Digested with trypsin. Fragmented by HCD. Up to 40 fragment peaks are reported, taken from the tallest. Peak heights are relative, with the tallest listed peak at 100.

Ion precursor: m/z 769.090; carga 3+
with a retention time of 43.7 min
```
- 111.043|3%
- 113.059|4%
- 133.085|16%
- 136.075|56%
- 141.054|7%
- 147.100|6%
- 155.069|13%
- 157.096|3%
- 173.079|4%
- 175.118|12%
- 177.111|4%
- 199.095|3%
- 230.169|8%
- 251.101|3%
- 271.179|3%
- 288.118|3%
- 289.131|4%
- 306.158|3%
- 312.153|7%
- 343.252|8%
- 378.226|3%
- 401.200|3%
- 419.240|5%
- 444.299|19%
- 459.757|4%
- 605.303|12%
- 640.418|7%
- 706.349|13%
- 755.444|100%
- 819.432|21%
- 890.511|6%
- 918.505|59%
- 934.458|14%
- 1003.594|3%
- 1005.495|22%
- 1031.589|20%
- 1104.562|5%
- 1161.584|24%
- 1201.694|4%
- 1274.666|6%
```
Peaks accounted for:
175.12 y1
306.16 y2
419.24 y3
605.30 y5
706.35 y6
819.43 y7
934.46 y8
1005.50 y9
1104.56 y10
1161.58 y11
1274.67 y12
343.25 b1
444.30 b2
640.42 b4
755.44 b5
918.51 b6
1031.59 b7
1201.69 b9
289.13 y2-NH3
890.51 a6
1003.59 a7
157.10 GV internal
288.12 TGE internal
312.15 PVD internal
401.20 ADLT internal
136.08 Y immonium
230.17 whole tag
Interpretation: (tmt)-ITPVDYLLGVADLTGELMR
Assignment confidence: possible, 50%
Lower-ranked matches: (tmt)-LTPVDYLLGVADLTGELMR, possible, 50%
These differ only by I and L, which have the same mass.
Observed mass: 2304.248 Da